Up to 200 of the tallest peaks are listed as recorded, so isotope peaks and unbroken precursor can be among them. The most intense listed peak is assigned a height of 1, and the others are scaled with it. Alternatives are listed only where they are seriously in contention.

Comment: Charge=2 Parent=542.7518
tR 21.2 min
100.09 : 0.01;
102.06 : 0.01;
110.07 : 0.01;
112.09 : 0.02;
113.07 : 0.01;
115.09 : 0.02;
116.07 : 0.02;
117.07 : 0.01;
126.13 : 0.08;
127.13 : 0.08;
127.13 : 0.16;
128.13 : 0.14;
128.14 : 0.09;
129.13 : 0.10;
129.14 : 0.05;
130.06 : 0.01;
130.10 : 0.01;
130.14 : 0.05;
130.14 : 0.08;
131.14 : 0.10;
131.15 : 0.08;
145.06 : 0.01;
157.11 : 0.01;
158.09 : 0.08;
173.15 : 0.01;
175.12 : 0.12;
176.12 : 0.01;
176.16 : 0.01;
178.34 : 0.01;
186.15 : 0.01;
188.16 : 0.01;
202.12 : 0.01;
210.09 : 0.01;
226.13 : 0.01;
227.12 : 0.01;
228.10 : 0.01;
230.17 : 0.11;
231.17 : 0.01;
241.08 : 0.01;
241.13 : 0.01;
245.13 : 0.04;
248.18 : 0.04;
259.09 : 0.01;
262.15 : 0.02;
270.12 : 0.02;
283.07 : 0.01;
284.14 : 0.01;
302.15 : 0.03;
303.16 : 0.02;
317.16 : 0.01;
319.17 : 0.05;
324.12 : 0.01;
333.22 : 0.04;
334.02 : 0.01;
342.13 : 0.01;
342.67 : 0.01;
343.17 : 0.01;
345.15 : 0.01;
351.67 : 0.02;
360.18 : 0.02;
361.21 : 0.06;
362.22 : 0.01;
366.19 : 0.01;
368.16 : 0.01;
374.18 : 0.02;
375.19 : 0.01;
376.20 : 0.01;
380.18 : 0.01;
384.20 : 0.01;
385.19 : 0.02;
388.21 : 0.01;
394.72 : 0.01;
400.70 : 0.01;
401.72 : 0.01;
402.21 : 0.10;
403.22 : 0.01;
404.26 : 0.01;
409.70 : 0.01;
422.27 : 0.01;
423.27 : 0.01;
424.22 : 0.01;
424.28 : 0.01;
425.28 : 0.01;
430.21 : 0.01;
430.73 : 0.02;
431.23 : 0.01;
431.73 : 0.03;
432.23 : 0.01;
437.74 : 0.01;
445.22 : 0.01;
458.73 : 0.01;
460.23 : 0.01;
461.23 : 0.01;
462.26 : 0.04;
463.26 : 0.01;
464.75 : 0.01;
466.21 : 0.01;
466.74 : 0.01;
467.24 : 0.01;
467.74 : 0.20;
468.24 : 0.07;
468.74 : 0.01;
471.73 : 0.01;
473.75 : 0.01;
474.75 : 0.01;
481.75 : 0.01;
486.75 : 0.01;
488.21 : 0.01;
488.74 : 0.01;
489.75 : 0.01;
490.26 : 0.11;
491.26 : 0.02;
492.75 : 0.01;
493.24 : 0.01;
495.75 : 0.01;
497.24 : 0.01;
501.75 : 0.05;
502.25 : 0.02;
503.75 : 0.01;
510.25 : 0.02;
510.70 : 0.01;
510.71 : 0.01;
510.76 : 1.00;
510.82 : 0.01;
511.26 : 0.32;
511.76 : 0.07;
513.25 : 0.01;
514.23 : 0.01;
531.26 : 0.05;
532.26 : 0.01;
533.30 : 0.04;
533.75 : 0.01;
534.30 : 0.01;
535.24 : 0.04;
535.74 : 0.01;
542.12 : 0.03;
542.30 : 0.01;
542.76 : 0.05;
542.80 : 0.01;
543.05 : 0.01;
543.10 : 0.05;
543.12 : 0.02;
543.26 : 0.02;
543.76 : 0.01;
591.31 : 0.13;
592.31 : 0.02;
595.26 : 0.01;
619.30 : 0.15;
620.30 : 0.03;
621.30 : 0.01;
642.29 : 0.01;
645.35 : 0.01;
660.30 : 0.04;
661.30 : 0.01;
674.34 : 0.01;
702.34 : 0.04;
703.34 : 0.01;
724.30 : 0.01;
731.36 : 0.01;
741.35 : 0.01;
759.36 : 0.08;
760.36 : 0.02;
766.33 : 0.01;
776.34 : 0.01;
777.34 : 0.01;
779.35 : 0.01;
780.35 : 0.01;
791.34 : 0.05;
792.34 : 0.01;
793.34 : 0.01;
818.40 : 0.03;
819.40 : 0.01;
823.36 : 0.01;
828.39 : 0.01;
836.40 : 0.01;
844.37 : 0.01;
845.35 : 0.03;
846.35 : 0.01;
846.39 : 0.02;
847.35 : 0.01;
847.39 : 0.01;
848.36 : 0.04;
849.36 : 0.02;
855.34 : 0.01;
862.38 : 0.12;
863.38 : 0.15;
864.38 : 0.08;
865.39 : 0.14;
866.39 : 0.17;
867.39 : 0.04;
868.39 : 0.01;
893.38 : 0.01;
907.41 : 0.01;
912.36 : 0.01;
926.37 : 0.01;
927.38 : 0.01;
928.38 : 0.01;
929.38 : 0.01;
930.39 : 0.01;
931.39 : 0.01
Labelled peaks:
m/z 175.12: y1
m/z 262.15: y2
m/z 319.17: y3
m/z 466.21: y4
m/z 595.26: y5
m/z 724.30: y6
m/z 361.21: b1
m/z 490.26: b2
m/z 619.30: b3
m/z 766.33: b4
m/z 823.36: b5
m/z 157.11: y1-18
m/z 158.09: y1-17
m/z 245.13: y2-17
m/z 302.15: y3-17
m/z 402.21: y4-64
m/z 531.26: y5-64
m/z 660.30: y6-64
m/z 702.34: b4-64
m/z 759.36: b5-64
m/z 846.39: b6-64
m/z 333.22: a1
m/z 462.26: a2
m/z 591.31: a3
m/z 510.76: prec-64^2
m/z 533.75: prec-18^2
m/z 542.76: prec^2
m/z 102.06: imm E
m/z 112.09: imm R-17
m/z 230.17: whole tag
m/z 126.13: reporter ion
m/z 127.13: reporter ion
m/z 127.13: reporter ion
m/z 128.13: reporter ion
m/z 128.14: reporter ion
m/z 129.13: reporter ion
m/z 129.14: reporter ion
m/z 130.14: reporter ion
m/z 130.14: reporter ion
m/z 131.14: reporter ion
m/z 131.15: reporter ion
m/z 176.12: y1+i
m/z 231.17: whole tag+i
m/z 362.22: b1+i
m/z 403.22: y4-64+i
m/z 463.26: a2+i
m/z 491.26: b2+i
m/z 511.26: prec-64^2+i
m/z 511.76: prec-64^2+2i
m/z 532.26: y5-64+i
m/z 592.31: a3+i
m/z 620.30: b3+i
m/z 661.30: y6-64+i
m/z 703.34: b4-64+i
m/z 760.36: b5-64+i
m/z 847.39: b6-64+i
Candidate sequences: {"[+229.1629]-MEEM[+15.9949]GSR": "very high, 99%"}
PTMs: a TMT 6/10/11-plex tag on the N-terminus and oxidation on M4
Precursor mass error: -0.1 ppm
Matched intensity: 62%
Bonds covered: 6 of 6
Taxon: Homo sapiens

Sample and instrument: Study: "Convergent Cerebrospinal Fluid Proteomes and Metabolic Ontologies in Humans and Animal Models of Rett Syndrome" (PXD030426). The study's record names Homo sapiens and Rattus norvegicus. Protease used: trypsin. The measurements used Orbitrap Fusion Lumos as the mass spectrometer and HCD for fragmentation.